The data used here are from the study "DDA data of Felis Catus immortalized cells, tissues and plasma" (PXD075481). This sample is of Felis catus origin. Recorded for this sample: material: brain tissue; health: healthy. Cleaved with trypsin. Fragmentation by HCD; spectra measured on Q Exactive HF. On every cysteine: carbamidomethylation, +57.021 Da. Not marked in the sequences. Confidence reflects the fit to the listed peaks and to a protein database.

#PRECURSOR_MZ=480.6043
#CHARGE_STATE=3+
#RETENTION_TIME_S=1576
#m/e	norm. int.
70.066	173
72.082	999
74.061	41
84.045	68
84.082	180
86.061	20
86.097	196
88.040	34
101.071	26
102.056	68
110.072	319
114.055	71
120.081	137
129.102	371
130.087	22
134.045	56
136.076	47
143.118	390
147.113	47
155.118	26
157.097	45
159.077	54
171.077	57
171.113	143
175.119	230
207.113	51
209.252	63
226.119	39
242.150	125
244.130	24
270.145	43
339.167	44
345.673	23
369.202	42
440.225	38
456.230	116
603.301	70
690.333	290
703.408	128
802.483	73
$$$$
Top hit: AVVGSSHVSTAVAVR
P(correct): 90%
PTMs: none
Elemental formula: C61H106N20O20
Theoretical neutral mass: 1438.7892 Da
Precursor mass error: +1.3 ppm
Matched intensity: 59%
Bonds covered: 4 of 14
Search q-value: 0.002
From protein: D-lactate dehydrogenase (cytochrome) (LDHD, A0ABI7W2B1)
Precursor neutral mass: 1438.791 Da
Peak labels:
  72.082 V immonium
  74.061 T immonium
  110.072 H immonium
  129.102 internal VG-CO
  143.118 a2
  157.097 internal VG
  171.113 b2
  175.119 y1
  226.119 internal VGS-H2O
  242.150 internal AVA
  244.130 internal VGS
  369.202 b8++
  703.408 y7
  802.483 y8